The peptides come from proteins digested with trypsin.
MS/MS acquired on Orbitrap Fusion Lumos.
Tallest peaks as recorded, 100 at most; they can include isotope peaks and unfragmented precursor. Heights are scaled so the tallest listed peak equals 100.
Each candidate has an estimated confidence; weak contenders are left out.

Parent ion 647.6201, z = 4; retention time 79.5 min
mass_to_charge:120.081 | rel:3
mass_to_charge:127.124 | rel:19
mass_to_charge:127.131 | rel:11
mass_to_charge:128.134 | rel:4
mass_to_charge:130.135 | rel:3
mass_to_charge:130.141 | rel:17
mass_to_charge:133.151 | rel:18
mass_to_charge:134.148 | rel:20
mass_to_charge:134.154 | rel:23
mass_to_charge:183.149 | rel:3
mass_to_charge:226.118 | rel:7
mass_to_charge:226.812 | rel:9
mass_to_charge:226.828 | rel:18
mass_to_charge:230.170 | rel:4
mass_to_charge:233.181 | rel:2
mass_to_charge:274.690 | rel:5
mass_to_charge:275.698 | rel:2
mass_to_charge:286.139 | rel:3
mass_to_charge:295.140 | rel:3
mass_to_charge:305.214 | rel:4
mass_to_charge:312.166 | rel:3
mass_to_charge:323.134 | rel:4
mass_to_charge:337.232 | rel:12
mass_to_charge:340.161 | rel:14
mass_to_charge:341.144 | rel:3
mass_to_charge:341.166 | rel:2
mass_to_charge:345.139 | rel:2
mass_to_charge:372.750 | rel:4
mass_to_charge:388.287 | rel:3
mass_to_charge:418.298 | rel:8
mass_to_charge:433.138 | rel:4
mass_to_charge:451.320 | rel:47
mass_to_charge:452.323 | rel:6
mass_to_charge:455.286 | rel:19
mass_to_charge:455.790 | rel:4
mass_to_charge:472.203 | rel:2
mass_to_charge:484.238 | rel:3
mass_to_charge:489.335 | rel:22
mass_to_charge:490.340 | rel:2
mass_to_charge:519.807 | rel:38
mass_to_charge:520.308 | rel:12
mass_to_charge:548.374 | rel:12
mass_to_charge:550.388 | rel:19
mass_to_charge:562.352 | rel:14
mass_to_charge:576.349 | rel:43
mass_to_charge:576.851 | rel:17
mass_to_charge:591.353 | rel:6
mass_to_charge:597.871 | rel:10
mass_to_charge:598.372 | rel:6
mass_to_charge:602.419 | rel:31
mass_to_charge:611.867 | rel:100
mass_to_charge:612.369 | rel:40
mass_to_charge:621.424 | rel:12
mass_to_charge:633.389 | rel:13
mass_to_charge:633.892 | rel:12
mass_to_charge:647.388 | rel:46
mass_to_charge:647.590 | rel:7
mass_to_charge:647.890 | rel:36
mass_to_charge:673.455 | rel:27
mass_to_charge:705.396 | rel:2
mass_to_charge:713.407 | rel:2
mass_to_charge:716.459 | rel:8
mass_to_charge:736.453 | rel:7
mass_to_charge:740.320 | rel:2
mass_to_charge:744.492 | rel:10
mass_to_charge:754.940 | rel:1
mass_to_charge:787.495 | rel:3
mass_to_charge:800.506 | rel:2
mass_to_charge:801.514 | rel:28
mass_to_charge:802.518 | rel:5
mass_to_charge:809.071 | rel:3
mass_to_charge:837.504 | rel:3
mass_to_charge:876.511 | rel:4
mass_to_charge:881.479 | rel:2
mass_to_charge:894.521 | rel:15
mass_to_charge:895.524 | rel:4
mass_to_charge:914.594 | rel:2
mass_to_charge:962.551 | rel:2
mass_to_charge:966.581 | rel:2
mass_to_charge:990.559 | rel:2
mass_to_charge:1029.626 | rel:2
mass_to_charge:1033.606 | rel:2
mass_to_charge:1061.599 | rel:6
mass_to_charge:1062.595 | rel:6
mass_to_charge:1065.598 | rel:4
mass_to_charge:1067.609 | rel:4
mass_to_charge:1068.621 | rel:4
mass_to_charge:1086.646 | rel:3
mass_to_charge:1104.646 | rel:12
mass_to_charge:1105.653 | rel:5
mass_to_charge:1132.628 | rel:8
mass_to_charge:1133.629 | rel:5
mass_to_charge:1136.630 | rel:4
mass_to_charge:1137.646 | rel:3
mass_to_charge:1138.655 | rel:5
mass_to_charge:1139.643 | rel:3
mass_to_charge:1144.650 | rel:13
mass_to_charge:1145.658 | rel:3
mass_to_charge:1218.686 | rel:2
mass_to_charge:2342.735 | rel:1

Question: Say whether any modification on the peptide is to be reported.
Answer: Yes. Modification entry: a TMTpro tag on the N-terminus and a TMTpro tag on K20.

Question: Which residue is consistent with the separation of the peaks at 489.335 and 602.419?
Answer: Here the gap is 113.084, a match for leucine or isoleucine (L/I) with its residue mass of 113.084.

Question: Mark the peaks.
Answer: 451.32: y1, 550.39: y2, 275.70: y2^2, 621.42: y3, 736.45: y4, 837.50: y5, 894.52: y6, 418.30: b1, 489.34: b2, 602.42: b3, 673.46: b4, 744.49: b5, 801.51: b6, 914.59: b7, 1029.63: b8, 1144.65: b9, 876.51: y6-H2O, 1086.65: y8-H2O, 713.41: y11-H2O^2, 286.14: internal GID, 340.16: internal PQN, 341.14: internal DPQ, 345.14: internal GTDA, 484.24: internal PIGTD, 305.21: tag ion, 127.12: reporter, 127.13: reporter, 128.13: reporter, 130.14: reporter, 130.14: reporter, 133.15: reporter, 134.15: reporter, 134.15: reporter, 341.17: internal PQN M+1, 452.32: y1 M+1, 490.34: b2 M+1, 802.52: b6 M+1, 895.52: y6 M+1, 1145.66: b9 M+1

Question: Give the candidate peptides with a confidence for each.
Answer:
1) [TMTpro]-IAIAAGIDDPQNPIGTDAVK[TMTpro] (confidence 99%)

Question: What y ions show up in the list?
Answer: y1, y2, y3, y4, y5 and y6.